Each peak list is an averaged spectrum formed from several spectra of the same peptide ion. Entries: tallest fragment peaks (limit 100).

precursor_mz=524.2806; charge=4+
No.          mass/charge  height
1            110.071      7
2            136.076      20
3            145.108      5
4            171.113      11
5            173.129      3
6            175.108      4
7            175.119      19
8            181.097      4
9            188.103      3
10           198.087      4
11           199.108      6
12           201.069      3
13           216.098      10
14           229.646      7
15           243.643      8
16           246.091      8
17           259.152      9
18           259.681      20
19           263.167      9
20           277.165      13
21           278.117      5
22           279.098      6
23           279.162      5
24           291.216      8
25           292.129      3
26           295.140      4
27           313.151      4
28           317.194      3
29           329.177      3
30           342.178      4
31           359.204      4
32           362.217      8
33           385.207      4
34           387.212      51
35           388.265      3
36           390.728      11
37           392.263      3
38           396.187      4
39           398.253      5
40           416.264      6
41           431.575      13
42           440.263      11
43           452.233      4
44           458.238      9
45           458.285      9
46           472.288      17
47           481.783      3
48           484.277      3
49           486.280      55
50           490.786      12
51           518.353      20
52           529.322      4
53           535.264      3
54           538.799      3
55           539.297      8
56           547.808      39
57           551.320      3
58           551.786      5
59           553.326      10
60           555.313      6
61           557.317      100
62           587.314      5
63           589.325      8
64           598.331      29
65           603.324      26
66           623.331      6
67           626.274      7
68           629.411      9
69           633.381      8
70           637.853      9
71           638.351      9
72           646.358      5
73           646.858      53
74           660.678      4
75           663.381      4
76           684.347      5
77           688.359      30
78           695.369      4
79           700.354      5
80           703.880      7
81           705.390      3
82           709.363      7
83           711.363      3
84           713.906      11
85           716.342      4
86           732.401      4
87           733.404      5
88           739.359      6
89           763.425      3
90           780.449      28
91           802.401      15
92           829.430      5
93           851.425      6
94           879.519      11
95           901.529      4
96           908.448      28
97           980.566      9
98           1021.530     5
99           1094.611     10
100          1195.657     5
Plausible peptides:
* [+144.1021]-NQVAMNPTNTVFDAK[+144.1021]R | 99%
PTMs: an iTRAQ 4-plex tag on the N-terminus and an iTRAQ 4-plex tag on K15; Elemental formula: C84[13C]6H148N26[15N]2O27S; Share of listed intensity explained: 64%
Assignments: {"145.108": "intact tag", "171.113": "int. VA", "175.119": "y1", "181.097": "int. PT-18", "188.103": "int. TN-28", "198.087": "int. TN-18", "199.108": "int. PT", "216.098": "int. TN", "246.091": "int. MN", "259.152": "b1", "259.681": "y3^2", "295.140": "int. NPT-18", "313.151": "int. NPT", "317.194": "y4^2", "387.212": "b2", "390.728": "y5^2", "431.575": "y10^3", "440.263": "y6^2", "458.285": "a3", "481.783": "y7-18^2", "486.280": "b3", "490.786": "y7^2", "518.353": "y3", "529.322": "a4", "538.799": "y8-18^2", "547.808": "y8^2", "557.317": "b4", "589.325": "y9-18^2", "598.331": "y9^2", "633.381": "y4", "637.853": "y10-18^2", "638.351": "y10-17^2", "646.858": "y10^2", "688.359": "b5", "695.369": "y11-17^2", "703.880": "y11^2", "763.425": "y5-17", "780.449": "y5", "802.401": "b6", "879.519": "y6", "980.566": "y7", "1094.611": "y8", "1195.657": "y9"}

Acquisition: The sample was obtained from Plasmodium falciparum. The experiment used HCD for fragmentation.